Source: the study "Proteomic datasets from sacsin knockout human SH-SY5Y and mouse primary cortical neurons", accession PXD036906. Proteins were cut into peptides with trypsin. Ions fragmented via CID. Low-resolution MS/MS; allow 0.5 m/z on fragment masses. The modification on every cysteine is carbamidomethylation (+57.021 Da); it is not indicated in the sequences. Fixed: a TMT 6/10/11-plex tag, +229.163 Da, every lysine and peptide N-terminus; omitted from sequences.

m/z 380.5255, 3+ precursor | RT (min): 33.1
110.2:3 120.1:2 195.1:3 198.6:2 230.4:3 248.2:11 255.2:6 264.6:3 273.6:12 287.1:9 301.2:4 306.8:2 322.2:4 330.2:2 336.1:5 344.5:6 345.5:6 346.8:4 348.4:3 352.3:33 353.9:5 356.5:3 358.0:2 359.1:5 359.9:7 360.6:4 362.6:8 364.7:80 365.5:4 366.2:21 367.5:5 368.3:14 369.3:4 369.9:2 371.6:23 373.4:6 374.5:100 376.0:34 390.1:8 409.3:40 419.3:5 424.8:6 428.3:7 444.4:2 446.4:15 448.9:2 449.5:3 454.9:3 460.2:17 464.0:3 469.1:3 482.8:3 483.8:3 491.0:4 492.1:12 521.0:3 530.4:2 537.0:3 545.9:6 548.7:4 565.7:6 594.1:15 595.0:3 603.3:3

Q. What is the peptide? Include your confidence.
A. CFGHSFR (prob. 95%)

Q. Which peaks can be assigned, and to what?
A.
mz,ion
273.6,y4^2+
322.2,y2
366.2,b4^2+
374.5,precursor-H2O^3+
376.0,y6^2+
390.1,b1
409.3,y3
594.1,b3
595.0,b3 M+1
603.3,y5

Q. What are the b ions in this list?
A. b1, b3 and b4.

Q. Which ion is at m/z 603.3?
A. You are looking at y5 at m/z 603.3, which corresponds to the last 5 residues (GHSFR), charge 1+.